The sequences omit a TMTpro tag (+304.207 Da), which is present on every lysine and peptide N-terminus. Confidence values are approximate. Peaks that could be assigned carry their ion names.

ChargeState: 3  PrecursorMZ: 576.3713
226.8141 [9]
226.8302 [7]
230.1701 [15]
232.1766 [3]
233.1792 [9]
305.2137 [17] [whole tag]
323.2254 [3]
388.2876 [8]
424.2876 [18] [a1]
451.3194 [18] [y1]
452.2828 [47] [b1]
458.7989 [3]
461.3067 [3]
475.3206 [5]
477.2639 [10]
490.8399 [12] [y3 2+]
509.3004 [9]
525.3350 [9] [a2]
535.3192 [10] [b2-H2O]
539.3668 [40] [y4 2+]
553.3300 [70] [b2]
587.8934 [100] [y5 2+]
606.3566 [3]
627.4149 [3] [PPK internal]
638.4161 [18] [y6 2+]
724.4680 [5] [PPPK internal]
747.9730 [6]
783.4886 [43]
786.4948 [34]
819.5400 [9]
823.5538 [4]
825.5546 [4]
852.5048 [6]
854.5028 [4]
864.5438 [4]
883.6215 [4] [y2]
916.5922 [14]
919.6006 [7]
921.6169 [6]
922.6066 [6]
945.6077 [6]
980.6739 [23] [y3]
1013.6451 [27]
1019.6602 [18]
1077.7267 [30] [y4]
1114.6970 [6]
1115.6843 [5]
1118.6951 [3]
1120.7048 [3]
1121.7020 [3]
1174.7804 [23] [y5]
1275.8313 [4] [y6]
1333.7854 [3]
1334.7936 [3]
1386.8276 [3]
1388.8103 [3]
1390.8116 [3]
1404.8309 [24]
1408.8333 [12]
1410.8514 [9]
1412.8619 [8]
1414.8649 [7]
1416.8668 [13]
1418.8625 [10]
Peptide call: FTPPPKK, firm
Backbone bonds with an ion: 6 of 6
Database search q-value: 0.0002
From protein: Chemotaxis protein (Bd0663, Q6MQ24)
Location: 515-521
Species: Bdellovibrio bacteriovorus
Precursor neutral mass: 1726.092 Da
Order taken from the database: none

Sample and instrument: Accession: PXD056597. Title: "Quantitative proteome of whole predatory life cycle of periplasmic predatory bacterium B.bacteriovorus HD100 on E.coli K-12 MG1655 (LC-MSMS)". Taxonomy: Bdellovibrio bacteriovorus HD100. Experimental condition: strain: HD100 and K-12 MG1655; material: cell pellet; genotype: wild type; medium: Ca/HEPES buffer. enzyme=trypsin. The instrument in this experiment was Orbitrap Fusion Lumos.